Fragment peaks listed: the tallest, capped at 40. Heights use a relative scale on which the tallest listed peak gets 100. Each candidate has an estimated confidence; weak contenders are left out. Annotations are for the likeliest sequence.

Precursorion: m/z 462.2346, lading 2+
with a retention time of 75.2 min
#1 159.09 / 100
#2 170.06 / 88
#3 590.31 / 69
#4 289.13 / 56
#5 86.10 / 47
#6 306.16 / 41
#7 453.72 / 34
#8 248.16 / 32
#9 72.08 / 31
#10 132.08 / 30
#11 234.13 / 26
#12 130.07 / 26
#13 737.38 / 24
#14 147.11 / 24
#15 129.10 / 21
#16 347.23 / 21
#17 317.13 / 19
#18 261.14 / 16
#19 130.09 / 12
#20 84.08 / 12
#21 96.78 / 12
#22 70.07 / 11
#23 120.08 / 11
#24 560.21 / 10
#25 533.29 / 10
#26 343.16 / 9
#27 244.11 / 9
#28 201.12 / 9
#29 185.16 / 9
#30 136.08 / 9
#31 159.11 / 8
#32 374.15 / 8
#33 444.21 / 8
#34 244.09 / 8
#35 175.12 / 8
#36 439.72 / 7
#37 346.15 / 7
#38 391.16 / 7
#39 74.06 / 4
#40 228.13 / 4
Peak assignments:
147.11,y1
248.16,y2
347.23,y3
533.29,y5
590.31,y6
737.38,y7
129.10,y1-18
130.09,y1-17
306.16,a2
453.72,parent-17^2
201.12,int. VT
244.09,int. GAD
343.16,int. GADV
391.16,int. FGAD
72.08,imm(V)
74.06,imm(T)
84.08,imm(K-17)
120.08,imm(F)
159.09,imm(W)
Interpretation: WFGADVTK (confidence 99%)
Calculated mass: 922.4549 Da
Mass error: -0.2 ppm
Matched intensity: 53%
Bonds covered: 6 of 7
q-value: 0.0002
Taxon: Escherichia coli
Measured neutral mass: 922.455 Da
Residues the ladder does not order: A4-D5

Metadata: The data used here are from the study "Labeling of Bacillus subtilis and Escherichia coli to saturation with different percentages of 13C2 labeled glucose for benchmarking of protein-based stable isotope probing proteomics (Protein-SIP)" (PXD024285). The study's record names Escherichia coli and Bacillus subtilis subsp. subtilis 6051-HGW. Benchmark for protein-based stable isotope probing: Escherichia coli and Bacillus subtilis pure cultures were grown to saturation labeling with glucose in which 0 to 10% was replaced by single-carbon labeled 13C2 glucose (eight levels, triplicate cultures). Proteomes were measured to test algorithms estimating 13C content of peptides. Recorded for this sample: strain: K12; material: cells; medium: M9 minimal medium with glucose; treatment: glucose-2-13C labeling; dose: 0% 13C2 glucose (natural abundance). The proteins had been digested by trypsin. MS instrument: Q Exactive Plus | fragmentation: HCD.